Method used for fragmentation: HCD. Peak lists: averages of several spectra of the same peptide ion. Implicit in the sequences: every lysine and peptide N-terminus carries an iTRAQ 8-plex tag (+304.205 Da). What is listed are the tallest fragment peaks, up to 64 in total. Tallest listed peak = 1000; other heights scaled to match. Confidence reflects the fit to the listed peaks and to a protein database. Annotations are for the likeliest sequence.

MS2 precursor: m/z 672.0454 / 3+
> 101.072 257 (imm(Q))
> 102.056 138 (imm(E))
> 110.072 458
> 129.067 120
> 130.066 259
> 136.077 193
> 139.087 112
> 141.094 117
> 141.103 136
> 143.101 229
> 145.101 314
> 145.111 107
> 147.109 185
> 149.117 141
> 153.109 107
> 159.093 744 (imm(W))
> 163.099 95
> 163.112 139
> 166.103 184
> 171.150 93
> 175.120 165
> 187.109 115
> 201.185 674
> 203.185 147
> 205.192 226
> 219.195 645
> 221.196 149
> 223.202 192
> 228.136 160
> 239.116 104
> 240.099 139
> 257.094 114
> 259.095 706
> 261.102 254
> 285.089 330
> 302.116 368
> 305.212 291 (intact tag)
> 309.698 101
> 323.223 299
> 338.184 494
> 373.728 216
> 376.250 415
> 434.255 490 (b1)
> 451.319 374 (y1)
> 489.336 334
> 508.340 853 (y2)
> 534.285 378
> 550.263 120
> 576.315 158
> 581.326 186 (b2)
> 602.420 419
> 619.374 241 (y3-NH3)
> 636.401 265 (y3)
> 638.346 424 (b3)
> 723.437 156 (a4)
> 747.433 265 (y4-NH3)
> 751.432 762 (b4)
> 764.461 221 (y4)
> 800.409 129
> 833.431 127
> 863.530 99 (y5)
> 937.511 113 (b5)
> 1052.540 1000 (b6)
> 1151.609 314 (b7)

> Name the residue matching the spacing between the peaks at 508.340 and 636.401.
The gap amounts to 128.061; the matching residue is glutamine (Q) at residue mass 128.059.

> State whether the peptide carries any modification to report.
No, nothing to report.

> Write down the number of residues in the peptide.
It has 12 residues.

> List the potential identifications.
EFGLWDVVQQGK
Confidence: firm
Competing matches: none close